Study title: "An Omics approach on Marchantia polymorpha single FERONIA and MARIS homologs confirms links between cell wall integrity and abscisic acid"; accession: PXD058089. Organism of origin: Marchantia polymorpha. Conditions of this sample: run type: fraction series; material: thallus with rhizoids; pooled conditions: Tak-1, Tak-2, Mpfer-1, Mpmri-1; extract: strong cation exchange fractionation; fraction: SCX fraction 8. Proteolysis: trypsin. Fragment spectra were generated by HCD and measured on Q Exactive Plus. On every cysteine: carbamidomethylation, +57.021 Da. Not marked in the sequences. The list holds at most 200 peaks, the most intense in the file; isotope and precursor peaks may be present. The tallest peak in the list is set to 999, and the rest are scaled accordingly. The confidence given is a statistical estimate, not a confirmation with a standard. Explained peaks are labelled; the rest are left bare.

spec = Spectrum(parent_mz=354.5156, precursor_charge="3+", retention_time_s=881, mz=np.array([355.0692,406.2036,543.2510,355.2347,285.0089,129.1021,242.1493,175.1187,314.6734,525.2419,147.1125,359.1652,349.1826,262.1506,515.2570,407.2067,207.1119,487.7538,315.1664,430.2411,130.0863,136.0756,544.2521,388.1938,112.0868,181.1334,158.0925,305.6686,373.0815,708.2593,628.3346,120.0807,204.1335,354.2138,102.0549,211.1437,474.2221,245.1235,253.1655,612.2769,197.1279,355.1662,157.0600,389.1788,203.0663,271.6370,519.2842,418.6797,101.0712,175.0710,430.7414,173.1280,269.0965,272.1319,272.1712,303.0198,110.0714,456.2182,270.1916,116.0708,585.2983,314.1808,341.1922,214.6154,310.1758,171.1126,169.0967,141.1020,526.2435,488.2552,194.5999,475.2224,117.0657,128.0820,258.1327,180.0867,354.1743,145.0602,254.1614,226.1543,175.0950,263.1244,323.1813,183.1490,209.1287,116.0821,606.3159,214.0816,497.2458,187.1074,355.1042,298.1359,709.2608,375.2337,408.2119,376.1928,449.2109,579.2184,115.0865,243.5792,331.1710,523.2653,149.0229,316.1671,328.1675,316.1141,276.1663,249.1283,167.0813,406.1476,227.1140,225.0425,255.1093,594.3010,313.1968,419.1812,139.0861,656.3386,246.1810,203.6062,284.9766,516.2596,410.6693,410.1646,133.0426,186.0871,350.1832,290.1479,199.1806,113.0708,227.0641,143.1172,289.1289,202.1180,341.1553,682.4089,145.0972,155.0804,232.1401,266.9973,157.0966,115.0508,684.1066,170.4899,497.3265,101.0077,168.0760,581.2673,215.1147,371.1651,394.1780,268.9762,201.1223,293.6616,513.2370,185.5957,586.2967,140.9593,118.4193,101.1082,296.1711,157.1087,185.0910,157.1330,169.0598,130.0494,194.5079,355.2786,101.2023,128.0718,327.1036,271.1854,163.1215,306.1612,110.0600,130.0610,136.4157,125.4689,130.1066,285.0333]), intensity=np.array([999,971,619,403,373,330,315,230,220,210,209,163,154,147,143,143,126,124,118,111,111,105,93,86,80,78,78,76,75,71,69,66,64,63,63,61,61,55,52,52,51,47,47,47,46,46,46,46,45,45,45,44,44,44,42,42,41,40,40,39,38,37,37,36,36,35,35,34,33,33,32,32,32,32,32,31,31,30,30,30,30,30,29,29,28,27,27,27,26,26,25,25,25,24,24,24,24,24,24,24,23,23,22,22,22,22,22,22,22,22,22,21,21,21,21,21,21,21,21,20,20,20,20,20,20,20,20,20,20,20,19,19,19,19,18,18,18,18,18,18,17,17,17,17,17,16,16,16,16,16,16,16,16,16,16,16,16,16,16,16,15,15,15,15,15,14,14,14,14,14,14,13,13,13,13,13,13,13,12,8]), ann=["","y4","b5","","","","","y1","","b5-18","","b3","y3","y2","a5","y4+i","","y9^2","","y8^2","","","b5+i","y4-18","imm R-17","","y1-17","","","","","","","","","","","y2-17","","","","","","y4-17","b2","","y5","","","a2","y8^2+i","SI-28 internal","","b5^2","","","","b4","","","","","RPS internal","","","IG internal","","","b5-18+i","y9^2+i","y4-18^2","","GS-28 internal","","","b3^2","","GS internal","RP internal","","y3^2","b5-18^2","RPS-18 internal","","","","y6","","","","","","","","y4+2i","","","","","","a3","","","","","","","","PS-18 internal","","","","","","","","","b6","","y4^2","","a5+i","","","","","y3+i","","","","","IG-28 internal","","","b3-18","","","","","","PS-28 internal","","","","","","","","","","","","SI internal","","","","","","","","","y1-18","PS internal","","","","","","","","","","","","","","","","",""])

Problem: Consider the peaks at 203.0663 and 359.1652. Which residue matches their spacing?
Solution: The residue mass of arginine (R) is 156.1011, which matches the gap of 156.0989.

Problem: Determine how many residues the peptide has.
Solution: 10 amino acid residues.

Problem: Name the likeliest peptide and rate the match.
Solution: SDRPSIGSSR (very strong)

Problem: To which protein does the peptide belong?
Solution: EF-hand domain-containing protein (AXG93_4201s1330, A0A176WD80), residues 527 to 536; it is shared, with other genes numbering 1.